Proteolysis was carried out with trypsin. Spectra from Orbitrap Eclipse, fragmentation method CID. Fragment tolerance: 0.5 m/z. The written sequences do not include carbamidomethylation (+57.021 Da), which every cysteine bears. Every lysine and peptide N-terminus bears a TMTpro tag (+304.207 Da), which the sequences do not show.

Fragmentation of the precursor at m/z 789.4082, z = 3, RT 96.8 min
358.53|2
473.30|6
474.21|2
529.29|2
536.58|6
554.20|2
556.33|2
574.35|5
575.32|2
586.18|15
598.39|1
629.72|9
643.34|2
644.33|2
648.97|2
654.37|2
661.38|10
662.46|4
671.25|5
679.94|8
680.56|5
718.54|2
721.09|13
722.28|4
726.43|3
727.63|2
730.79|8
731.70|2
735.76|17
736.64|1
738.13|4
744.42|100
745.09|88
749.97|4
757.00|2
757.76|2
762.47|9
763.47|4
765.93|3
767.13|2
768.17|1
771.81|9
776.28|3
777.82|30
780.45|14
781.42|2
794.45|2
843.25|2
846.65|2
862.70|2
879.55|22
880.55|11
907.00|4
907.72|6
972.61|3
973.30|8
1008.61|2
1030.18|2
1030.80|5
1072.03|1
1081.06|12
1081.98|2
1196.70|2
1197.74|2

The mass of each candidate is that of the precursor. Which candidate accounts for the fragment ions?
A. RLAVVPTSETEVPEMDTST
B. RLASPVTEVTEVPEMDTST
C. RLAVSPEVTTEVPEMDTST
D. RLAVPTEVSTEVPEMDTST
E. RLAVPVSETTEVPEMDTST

Answer: D (RLAVPTEVSTEVPEMDTST).

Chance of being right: 99%
Assignments: 536.58: b7(2+), 556.33: b2-18, 574.35: b2, 575.32: b2 M+1, 586.18: b8(2+), 629.72: b9(2+), 679.94: b10(2+), 744.42: b11(2+) or b4, 762.47: y7-18, 763.47: y7-18 M+1, 780.45: y7, 781.42: y7 M+1, 879.55: y8, 880.55: y8 M+1, 907.00: b14(2+), 972.61: b15(2+), 1030.18: b16(2+), 1081.06: b17(2+), 1196.70: y11, 1197.74: y11 M+1